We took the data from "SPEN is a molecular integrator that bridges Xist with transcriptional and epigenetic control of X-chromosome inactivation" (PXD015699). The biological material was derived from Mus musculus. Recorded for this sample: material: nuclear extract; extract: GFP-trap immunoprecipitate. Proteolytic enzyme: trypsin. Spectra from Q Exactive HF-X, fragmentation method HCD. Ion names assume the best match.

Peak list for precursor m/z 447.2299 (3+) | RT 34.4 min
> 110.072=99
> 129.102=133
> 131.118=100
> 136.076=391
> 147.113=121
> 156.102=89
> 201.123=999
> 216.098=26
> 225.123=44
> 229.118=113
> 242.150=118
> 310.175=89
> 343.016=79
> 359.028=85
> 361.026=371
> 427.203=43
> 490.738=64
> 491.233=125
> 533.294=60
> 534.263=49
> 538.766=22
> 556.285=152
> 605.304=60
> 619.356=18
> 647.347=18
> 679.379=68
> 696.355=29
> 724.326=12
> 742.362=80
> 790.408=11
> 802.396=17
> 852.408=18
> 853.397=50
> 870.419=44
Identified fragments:
- 147.113: y1
- 310.175: y2
- 534.263: y4
- 605.304: y5
- 742.362: y6
- 870.419: y7
- 556.285: y9^2
- 229.118: b2
- 129.102: y1-H2O
- 852.408: y7-H2O
- 853.397: y7-NH3
- 427.203: y7-NH3^2
- 490.738: y8-H2O^2
- 491.233: y8-NH3^2
- 201.123: a2
- 242.150: internal LQ
- 110.072: H immonium
- 136.076: Y immonium
Shortlist:
* DILQQHASHYK (99%)
PTMs: none
Theoretical neutral mass: 1338.6680 Da
Intensity explained: 72%
Bonds covered: 7 of 10
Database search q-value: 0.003
Cleavage: one end was not made by the enzyme
Order not shown by the fragments: D1-I2, L3-Q4, S8-H9